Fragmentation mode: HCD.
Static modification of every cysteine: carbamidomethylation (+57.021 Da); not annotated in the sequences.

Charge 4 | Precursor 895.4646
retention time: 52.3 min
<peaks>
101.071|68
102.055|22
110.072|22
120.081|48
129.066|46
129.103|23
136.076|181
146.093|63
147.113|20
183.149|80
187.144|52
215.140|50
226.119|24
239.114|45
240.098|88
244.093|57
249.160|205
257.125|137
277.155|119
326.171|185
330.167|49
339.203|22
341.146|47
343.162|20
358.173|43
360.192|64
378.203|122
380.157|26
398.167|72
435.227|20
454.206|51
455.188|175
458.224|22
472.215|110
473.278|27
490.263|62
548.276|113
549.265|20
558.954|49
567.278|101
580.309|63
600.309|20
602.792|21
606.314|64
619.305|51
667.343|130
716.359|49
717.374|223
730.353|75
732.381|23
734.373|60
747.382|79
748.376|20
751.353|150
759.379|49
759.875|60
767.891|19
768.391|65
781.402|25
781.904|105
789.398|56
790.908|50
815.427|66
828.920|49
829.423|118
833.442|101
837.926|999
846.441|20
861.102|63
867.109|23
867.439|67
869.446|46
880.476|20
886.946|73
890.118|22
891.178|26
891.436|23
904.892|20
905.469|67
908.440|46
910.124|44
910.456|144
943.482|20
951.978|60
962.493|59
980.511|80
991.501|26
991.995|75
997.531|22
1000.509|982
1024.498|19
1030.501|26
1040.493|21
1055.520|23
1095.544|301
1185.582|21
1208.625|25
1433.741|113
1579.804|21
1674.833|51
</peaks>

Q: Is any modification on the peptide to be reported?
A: Yes, the peptide has carbamylation on the N-terminus.

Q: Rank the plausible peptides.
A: [Carbamyl]-SANRYLTLDQVFKPLDPGSPQLPEHLESQQK
Confidence in the match: 99%

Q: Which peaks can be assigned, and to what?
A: 837.926: y15^2+ | 1000.509: y18^2+ | 1095.544: y9 | 717.374: y12^2+ | 249.160: internal YL-CO | 326.171: internal PLD | 136.076: imm(Y) | 257.125: internal QQ | 667.343: y18^3+ | 378.203: internal YLT | 277.155: internal YL | 829.423: y15-NH3^2+ | 1433.741: y12 | 548.276: y9^2+ | 781.904: b13-NH3^2+ | 567.278: internal PLDPGS | 991.995: y18-NH3^2+ | 101.071: imm(Q) | 360.192: internal YLT-H2O | 580.309: internal PGSPQL | 490.263: y4 | 951.978: y17^2+ | 962.493: b8 | 244.093: internal DQ | 789.398: y14^2+ | 187.144: internal LT-CO | 1674.833: y15 | 619.305: y5 | 215.140: internal LT | 330.167: internal TLD | 558.954: y15^3+ | 828.920: y15-H2O^2+ | 120.081: imm(F) | 869.446: y7 | 991.501: y18-H2O^2+ | 781.402: b13-H2O^2+ | 1208.625: y10 | 226.119: internal PQ | 129.103: y1-H2O | 732.381: y6 | 110.072: imm(H) | 339.203: internal PQL | 102.055: imm(E) | 458.224: internal TLDQ | 1579.804: b13 | 147.113: y1 | 343.162: internal DQV | 748.376: b6 | 435.227: y7^2+

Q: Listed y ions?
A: y1, y4, y5, y6, y7, y9, y10, y12, y14, y15, y17 and y18.

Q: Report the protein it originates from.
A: Forkhead box protein M1 (FOXM1, Q08050), residues 313 to 343.

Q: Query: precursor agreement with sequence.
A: Error +3.6 ppm vs. calculated m/z 895.4614.